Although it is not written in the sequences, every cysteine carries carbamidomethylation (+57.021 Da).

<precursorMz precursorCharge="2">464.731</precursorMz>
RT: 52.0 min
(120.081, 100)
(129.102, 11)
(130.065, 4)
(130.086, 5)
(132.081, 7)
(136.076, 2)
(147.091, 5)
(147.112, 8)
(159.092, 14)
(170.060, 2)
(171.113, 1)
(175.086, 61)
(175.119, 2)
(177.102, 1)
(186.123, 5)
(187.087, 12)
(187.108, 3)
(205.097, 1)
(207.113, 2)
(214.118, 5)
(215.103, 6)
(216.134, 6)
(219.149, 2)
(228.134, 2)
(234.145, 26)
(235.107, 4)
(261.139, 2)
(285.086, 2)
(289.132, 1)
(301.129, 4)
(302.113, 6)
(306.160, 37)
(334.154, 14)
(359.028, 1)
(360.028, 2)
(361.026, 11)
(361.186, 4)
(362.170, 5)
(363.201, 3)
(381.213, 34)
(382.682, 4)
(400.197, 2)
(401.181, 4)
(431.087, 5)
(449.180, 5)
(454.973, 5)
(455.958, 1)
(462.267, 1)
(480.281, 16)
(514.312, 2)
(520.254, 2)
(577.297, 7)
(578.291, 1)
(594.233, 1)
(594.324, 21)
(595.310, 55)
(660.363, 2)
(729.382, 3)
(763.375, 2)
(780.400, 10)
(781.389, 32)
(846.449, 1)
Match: FWN(+0.98)VFSK, probability 0.99
PTMs: deamidation on N3
Monoisotopic mass: 927.4491 Da
Intensity explained: 68%
Backbone bonds with an ion: 6 of 6
Organism: Homo sapiens
Measured neutral mass: 927.447 Da
Order not fixed by the main ion series: none
Peak annotations: 120.081 (imm(F)) | 595.310 (y5) | 306.160 (a2) | 381.213 (y3) | 781.389 (y6) | 234.145 (y2) | 480.281 (y4) | 334.154 (b2) | 159.092 (imm(W)) | 129.102 (y1-H2O) | 147.112 (y1) | 577.297 (y5-H2O) | 302.113 (int. WN(+0.98)) | 215.103 (int. N(+0.98)V) | 216.134 (y2-H2O) | 362.170 (int. N(+0.98)VF) | 449.180 (b3) | 130.086 (y1-NH3) | 382.682 (y6-NH3++) | 401.181 (int. WN(+0.98)V) | 235.107 (int. FS) | 187.108 (int. N(+0.98)V-CO) | 363.201 (y3-H2O) | 763.375 (y6-H2O) | 207.113 (int. FS-CO) | 462.267 (y4-H2O)

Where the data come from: The sample analysed here came from Homo sapiens. enzyme=trypsin. Which fragmentation method? HCD.